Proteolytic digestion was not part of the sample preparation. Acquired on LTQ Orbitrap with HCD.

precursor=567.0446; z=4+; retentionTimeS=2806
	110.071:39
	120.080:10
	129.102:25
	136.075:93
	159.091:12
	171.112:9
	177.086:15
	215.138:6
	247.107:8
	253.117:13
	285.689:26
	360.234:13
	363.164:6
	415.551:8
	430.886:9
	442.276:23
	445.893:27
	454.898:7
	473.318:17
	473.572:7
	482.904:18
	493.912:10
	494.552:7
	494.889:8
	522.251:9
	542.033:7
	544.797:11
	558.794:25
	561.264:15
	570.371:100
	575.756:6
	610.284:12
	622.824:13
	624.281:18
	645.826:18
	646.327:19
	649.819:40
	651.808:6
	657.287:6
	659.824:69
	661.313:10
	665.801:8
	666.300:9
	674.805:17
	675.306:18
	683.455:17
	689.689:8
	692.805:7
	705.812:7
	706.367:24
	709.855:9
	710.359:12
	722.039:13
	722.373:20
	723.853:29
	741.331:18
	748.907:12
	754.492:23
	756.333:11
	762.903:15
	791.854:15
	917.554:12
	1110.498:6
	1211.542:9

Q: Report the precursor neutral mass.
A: 2264.149 Da, where the mass equals 4 times (m/z − 1.00728).

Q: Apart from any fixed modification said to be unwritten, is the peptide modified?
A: Modifications to report: none.

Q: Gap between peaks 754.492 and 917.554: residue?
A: The gap amounts to 163.062; the matching residue is tyrosine (Y) at residue mass 163.063.

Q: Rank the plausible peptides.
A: TPYRQWYESHYALPLGRK
Estimated probability: 0.99
Other possibilities: none

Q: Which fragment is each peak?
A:
110.071 H immonium
129.102 y_1-H2O
136.075 Y immonium
159.091 W immonium
171.112 a_2
285.689 y_5++
360.234 y_3
473.318 y_4
570.371 y_5
646.327 b_5
665.801 b_10-H2O++
666.300 b_10-H2O++ isotope
674.805 b_10++
675.306 b_10++ isotope
683.455 y_6
689.689 y_16+++
722.039 y_17+++
722.373 y_17+++ isotope
754.492 y_7
756.333 b_11++
791.854 b_12++
917.554 y_8
1211.542 b_9

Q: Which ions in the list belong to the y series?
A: y3, y4, y5, y6, y7, y8, y16 and y17.